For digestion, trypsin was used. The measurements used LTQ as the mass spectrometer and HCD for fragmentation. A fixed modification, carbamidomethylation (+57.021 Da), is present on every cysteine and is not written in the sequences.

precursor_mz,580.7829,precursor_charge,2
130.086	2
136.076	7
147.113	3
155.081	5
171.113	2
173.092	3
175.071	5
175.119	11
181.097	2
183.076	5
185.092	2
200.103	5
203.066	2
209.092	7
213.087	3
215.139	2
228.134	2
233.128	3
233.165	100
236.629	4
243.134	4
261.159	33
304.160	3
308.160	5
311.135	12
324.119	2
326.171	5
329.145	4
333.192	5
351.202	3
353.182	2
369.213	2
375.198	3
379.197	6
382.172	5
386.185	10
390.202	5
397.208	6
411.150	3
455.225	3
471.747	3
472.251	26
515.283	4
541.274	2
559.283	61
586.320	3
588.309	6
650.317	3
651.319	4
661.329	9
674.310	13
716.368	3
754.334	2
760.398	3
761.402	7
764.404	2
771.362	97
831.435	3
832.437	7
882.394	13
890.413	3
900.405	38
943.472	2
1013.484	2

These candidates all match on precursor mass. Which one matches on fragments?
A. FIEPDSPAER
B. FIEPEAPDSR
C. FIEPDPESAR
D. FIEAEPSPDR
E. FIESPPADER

A (FIEPDSPAER). Matches among the b and y ions: 12 for A, 8 for B, 10 for C, 7 for D and 8 for E.

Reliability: almost certain
Marked peaks: y1 175.119; y2 304.160; y3 375.198; y4 472.251; y5 559.283; y6 674.310; y7 771.362; y7++ 386.185; y8 900.405; y9 1013.484; b2 261.159; b3 390.202; y4-NH3 455.225; y5-H2O 541.274; y6-NH3++ 329.145; y7-NH3 754.334; y8-H2O 882.394; a2 233.165; int DS-CO 175.071; int SP 185.092; int DS 203.066; int PD 213.087; int IE-CO 215.139; int IE 243.134